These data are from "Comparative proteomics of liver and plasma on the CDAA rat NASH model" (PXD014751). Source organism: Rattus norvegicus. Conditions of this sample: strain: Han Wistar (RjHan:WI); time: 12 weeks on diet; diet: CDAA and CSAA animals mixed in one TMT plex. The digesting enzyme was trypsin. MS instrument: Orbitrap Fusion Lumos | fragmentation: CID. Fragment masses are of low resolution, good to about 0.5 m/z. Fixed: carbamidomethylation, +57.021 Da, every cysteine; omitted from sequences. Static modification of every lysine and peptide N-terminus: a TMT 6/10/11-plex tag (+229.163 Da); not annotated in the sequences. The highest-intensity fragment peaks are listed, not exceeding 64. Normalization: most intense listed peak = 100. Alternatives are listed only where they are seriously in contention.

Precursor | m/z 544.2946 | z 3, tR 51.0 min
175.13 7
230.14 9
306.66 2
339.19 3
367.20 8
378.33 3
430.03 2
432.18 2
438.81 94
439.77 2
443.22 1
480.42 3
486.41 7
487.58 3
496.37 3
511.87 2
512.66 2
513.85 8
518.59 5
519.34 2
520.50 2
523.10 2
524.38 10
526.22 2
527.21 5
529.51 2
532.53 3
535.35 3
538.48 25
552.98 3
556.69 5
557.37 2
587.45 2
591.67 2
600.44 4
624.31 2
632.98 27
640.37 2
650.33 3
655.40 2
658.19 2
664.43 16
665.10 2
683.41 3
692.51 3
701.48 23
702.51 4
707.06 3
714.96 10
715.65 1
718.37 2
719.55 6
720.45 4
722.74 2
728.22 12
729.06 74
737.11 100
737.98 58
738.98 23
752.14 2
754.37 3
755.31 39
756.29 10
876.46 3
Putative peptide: HCIDKSQER
Match confidence: very strong
Runners-up: nothing close
Molecular formula: C62[13C]8H117N19[15N]2O21S | Calculated monoisotopic mass: 1629.8663 Da | Error: -2.6 ppm | From protein: Argininosuccinate synthase (Ass1, P09034) | Precursor neutral mass: 1629.862 Da | Order taken from the database: K5-S6
Labelled peaks: y1 = 175.13 | a1 = 339.19 | b1 = 367.20 | b4(2+) = 378.33 | y5(2+) = 438.81 | y6(2+) = 496.37 | b2 = 527.21 | prec-18(3+) = 538.48 | y7(2+) = 552.98 | b6(2+) = 600.44 | y8(2+) = 632.98 | b7(2+) = 664.43 | b8(2+) = 729.06 | b4 = 755.31 | b4+i = 756.29 | y5 = 876.46